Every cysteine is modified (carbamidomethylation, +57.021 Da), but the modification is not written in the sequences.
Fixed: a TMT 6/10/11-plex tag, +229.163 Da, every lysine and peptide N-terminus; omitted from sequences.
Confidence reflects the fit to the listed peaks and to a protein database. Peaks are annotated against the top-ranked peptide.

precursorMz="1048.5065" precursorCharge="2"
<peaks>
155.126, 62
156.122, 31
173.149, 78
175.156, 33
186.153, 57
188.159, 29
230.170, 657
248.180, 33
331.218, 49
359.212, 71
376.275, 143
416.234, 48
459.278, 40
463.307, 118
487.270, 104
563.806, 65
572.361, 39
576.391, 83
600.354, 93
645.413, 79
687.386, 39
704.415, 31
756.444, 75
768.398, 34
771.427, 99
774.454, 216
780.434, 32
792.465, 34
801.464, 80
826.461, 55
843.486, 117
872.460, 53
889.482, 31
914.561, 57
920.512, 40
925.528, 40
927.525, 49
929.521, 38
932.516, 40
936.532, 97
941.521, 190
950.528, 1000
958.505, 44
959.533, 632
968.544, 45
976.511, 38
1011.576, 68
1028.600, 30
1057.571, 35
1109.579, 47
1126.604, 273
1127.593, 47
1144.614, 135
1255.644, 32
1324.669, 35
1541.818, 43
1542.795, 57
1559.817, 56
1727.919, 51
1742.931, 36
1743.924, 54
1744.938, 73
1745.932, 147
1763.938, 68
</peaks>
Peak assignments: y1 376.275, y2 463.307, y3 576.391, b1 359.212, b2 416.234, b3 487.270, b4 600.354, b5 687.386, b6 843.486, y4-H3PO4 645.413, y5-H3PO4 774.454, y6-H3PO4 889.482, b6-NH3 826.461, b7-NH3 925.528, b8-H3PO4 1011.576, b9-H3PO4 1126.604, b9-H3PO4²⁺ 563.806, b10-H3PO4 1255.644, a1 331.218, a3 459.278, a4 572.361, whole tag 230.170
Peptide matches:
1. EGALSRVS(+79.97)DES(+79.97)LSK: 0.99
PTMs: phosphorylation on S8 and phosphorylation on S11 | Elemental formula: C76[13C]8H146N20[15N]2O35P2 | Explained intensity: 38% | Source protein: Sodium-dependent phosphate transporter 2 (SLC20A2, Q08357) | Measured neutral mass: 2094.998 Da | Stretches of unproven order: V7-S11

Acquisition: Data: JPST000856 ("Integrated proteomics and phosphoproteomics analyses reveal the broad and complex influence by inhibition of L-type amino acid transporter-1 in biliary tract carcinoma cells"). The sample was sourced from Homo sapiens. Recorded for this sample: strain: HuCCT1; material: biliary tract cancer cells; extract: IMAC phosphopeptide enrichment. Digestion protease: trypsin. Source instrument: Q Exactive.